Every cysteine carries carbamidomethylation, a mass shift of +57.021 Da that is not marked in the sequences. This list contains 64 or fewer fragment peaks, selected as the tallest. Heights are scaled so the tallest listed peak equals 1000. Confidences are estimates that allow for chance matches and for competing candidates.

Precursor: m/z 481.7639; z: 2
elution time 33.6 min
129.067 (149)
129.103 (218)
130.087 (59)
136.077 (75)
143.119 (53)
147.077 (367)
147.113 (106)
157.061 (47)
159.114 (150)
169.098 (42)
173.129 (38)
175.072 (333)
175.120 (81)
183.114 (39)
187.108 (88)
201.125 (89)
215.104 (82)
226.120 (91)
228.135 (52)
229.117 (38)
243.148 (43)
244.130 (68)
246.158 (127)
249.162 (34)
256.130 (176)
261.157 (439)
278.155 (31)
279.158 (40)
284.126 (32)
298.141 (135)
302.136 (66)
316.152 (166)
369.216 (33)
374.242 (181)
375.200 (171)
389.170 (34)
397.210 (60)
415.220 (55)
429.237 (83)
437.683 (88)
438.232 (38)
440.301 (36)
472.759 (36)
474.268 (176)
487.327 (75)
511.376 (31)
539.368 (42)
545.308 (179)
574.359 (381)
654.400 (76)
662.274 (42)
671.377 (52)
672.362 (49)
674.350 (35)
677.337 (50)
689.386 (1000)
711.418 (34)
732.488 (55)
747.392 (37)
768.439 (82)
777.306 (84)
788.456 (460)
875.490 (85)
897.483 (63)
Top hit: SSVDSLINK
Estimated probability: 99%
Other contenders: none found
Modifications: none
Elemental formula: C40H71N11O16
Mass error: +5.4 ppm
Intensity explained: 71%
Order not fixed by the main ion series: none
Peak labels:
  129.10 y1-H2O+
  130.09 y1-NH3+
  147.08 a2+
  147.11 y1+
  157.06 b2-H2O+
  159.11 int SV-CO
  169.10 int SV-H2O
  173.13 int SL-CO
  175.07 b2+
  183.11 int SL-H2O
  187.11 int SV
  201.13 int SL
  215.10 int VD
  228.14 int IN
  243.15 y2-H2O+
  244.13 y2-NH3+
  256.13 b3-H2O+
  261.16 y2+
  284.13 int SVD-H2O
  298.14 int DSL-H2O
  302.14 int SVD
  316.15 int DSL
  374.24 y3+
  389.17 b4+
  415.22 int VDSL
  429.24 int DSLI
  472.76 prec-H2O++
  487.33 y4+
  574.36 y5+
  671.38 y6-H2O+
  672.36 y6-NH3+
  689.39 y6+
  788.46 y7+
  875.49 y8+

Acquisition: Material from Homo sapiens was analysed. How were the ions fragmented? By HCD.